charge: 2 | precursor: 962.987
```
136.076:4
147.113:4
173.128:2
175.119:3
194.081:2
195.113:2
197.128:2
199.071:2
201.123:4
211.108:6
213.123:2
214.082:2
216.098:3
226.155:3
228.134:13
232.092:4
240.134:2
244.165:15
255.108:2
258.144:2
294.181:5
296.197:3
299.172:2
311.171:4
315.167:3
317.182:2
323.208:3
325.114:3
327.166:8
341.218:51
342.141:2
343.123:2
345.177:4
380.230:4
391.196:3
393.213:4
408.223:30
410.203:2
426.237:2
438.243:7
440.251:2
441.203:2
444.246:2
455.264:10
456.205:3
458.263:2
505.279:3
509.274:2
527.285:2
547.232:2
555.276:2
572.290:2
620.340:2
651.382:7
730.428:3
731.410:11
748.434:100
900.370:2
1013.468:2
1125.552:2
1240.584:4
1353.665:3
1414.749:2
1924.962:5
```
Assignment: VQSGSLLDDFDPPVNPPK 99%
Mods: none
Elemental formula: C86H133N21O29
Bond coverage: 11 of 17
From protein: SmIrV1 protein (Q04702)
Species: Schistosoma mansoni
Neutral mass: 1923.959 Da
Order not fixed by the main ion series: V1-Q2, G4-L6, D9-D11, P13-V14
Marked peaks:
- 147.113: y1
- 173.128: SL-CO internal
- 195.113: PP internal
- 197.128: PV internal
- 201.123: SL internal
- 211.108: b2-NH3
- 214.082: SGS-H2O internal
- 216.098: QS internal
- 226.155: y2-H2O
- 228.134: b2
- 232.092: SGS internal
- 240.134: GSL-H2O internal
- 244.165: y2
- 258.144: GSL internal
- 294.181: PPV internal
- 311.171: PVN internal
- 315.167: b3
- 323.208: y3-H2O
- 341.218: y3
- 345.177: SGSL internal
- 408.223: PPVN internal
- 455.264: y4
- 505.279: PPVNP internal
- 555.276: b6-NH3
- 651.382: y6
- 731.410: y7-NH3
- 748.434: y7
- 1125.552: y10
- 1240.584: y11
- 1353.665: y12
- 1924.962: p

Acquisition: Species sampled: Schistosoma mansoni. Sample conditions: material: male posterior third (back end); time: adult, 45 days after mouse infection; sex: male. Protein cleavage by trypsin.